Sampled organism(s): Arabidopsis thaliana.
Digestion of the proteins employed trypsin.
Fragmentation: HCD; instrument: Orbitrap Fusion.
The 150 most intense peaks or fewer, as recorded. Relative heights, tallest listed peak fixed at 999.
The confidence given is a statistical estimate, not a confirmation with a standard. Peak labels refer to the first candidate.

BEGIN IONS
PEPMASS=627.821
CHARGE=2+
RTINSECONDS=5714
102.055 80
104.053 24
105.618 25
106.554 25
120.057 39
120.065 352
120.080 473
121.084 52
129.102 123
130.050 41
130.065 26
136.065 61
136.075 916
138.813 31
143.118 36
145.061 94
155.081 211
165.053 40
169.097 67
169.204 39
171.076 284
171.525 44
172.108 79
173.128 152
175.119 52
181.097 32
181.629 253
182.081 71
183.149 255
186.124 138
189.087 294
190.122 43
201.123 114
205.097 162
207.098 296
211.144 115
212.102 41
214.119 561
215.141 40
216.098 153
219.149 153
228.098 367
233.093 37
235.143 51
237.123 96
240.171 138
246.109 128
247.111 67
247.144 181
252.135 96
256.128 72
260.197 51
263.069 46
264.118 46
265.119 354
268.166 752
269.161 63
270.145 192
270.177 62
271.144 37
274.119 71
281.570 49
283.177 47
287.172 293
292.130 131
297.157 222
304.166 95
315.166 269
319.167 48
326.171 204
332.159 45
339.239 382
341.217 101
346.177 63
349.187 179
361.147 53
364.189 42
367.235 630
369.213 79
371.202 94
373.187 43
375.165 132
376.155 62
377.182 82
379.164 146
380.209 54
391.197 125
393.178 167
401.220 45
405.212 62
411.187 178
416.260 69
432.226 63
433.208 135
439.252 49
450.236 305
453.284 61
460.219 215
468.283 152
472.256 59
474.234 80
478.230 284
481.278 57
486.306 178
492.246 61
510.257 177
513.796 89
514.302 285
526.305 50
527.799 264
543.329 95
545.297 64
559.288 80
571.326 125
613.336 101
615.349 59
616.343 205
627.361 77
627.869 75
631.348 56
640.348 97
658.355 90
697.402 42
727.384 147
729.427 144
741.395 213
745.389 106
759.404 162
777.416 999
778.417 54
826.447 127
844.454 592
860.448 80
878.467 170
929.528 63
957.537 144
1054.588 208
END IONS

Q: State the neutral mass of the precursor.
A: The neutral mass is 1253.627 Da, from (m/z − 1.00728) × 2.

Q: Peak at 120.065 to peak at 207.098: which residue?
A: Gap of 87.033 observed, consistent with residue mass 87.032 for serine (S).

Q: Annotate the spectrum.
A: y1 +T (120.065) | y2 +S (207.098) | y3 +G (264.118) | y4 +F (411.187) | y5 +V (510.257) | y8 +PGI (777.416) | y9 +T (878.467) | b3 +GGV (214.119) | b4 +Y (377.182) | b5 +T (478.230) | b8 +PGI (745.389) | b9 +V (844.454) | y1-H2O (102.055) | y2-H2O (189.087) | y3-H2O (246.109) | y4-H2O (393.178) | y5-H2O (492.246) | y8-H2O (759.404) | y9-H2O (860.448) | b5-H2O (460.219) | b8-H2O (727.384) | b9-H2O (826.447) | a3 (186.124) | a4 (349.187) | a5 (450.236) | int. TPG (256.128) | int. PGI (268.166) | int. FGS-H2O (274.119) | int. FGS (292.130) | int. VFG (304.166) | int. VYT-H2O (346.177) | int. VYT (364.189) | int. PGIV (367.235) | int. TPGI (369.213) | int. VFGS (391.197) | int. PGIVF (514.302) | int. PGIVFG (571.326) | imm. F (120.080) | imm. Y (136.075) | imm. F M+1 (121.084) | y8 M+1 (778.417)

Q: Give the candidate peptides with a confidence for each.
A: GGVYTPGIVFGST - firm

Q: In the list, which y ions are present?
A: y1, y2, y3, y4, y5, y8 and y9.

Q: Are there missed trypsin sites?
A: Missed cleavages: none.

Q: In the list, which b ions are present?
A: b3, b4, b5, b8 and b9.

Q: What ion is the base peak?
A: Identity of m/z 777.416: y8 - the last 8 residues (PGIVFGST), charge 1+.